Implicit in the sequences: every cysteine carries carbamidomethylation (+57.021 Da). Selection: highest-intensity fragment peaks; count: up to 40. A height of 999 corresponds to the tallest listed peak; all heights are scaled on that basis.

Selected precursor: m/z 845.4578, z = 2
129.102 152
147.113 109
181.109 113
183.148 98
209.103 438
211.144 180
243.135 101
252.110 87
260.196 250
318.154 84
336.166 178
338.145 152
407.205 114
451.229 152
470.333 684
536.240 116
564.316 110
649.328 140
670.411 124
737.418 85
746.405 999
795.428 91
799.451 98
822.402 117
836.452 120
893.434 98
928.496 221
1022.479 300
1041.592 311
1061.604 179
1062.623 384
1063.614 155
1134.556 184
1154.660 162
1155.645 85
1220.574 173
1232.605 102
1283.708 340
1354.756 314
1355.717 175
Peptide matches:
1. TPHAEILEEAEPLLK - 99%
Chemical formula: C76H124N18O25 | Calculated monoisotopic mass: 1688.8985 Da | Bonds covered: 11 of 14 | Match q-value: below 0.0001 | From protein: Lipoprotein (BATR1942_14285, A0ABN3ZES5) | Organism: Bacillus atrophaeus
Peaks accounted for: 129.10 [y1-18]; 147.11 [y1]; 181.11 [internal-HA-28]; 183.15 [internal-PL-28]; 209.10 [internal-HA]; 211.14 [internal-PL]; 243.14 [internal-EI]; 260.20 [y2]; 318.15 [b3-18]; 336.17 [b3]; 338.15 [internal-HAE]; 407.21 [b4]; 451.23 [internal-HAEI]; 470.33 [y4]; 536.24 [b5]; 649.33 [b6]; 670.41 [y6]; 746.41 [y13(2+)]; 799.45 [y7]; 836.45 [precursor-18(2+)]; 928.50 [y8]; 1041.59 [y9]; 1154.66 [y10]; 1220.57 [b11]; 1283.71 [y11]; 1354.76 [y12]

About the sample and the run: Sample organism: Bacillus atrophaeus ATCC 9372. Experimental condition: strain: ATCC 9372; material: spores; extract: SDS-PAGE single band, trypsin digest. The protein sample was treated with trypsin for digestion. Instrument for these spectra: Q Exactive HF.